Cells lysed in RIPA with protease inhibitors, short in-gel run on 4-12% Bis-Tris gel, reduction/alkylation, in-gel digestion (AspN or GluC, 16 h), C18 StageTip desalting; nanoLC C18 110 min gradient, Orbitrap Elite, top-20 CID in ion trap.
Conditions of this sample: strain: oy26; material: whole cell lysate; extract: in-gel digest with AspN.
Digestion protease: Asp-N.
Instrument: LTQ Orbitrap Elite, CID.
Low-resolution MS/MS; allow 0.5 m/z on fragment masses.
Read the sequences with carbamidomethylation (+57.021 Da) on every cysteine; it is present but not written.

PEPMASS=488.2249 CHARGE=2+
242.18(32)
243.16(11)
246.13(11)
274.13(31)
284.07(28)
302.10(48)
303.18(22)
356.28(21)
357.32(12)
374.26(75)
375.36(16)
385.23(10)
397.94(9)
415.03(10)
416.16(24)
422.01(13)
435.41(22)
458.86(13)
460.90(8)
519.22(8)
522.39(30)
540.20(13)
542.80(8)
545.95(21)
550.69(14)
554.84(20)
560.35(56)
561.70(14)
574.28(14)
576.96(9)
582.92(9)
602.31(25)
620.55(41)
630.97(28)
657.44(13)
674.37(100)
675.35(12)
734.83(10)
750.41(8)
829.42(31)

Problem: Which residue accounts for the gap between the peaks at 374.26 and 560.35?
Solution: Delta = 186.09; match: tryptophan (W) (residue mass 186.08).

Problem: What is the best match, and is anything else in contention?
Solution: DWNWARQ - high, 99%

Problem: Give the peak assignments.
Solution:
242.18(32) [?]
243.16(11) [?]
246.13(11) [?]
274.13(31) [a2]
284.07(28) [b2-H2O]
302.10(48) [b2]
303.18(22) [y2]
356.28(21) [y3-H2O]
357.32(12) [?]
374.26(75) [y3]
375.36(16) [y3 13C]
385.23(10) [?]
397.94(9) [?]
415.03(10) [?]
416.16(24) [b3]
422.01(13) [?]
435.41(22) [?]
458.86(13) [?]
460.90(8) [?]
519.22(8) [?]
522.39(30) [?]
540.20(13) [?]
542.80(8) [?]
545.95(21) [?]
550.69(14) [?]
554.84(20) [?]
560.35(56) [y4]
561.70(14) [?]
574.28(14) [a4]
576.96(9) [?]
582.92(9) [?]
602.31(25) [b4]
620.55(41) [?]
630.97(28) [?]
657.44(13) [?]
674.37(100) [y5]
675.35(12) [y5 13C]
734.83(10) [?]
750.41(8) [?]
829.42(31) [b6]

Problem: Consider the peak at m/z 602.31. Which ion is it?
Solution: That's b4 at m/z 602.31, in other words the first 4 residues (DWNW), charge 1+.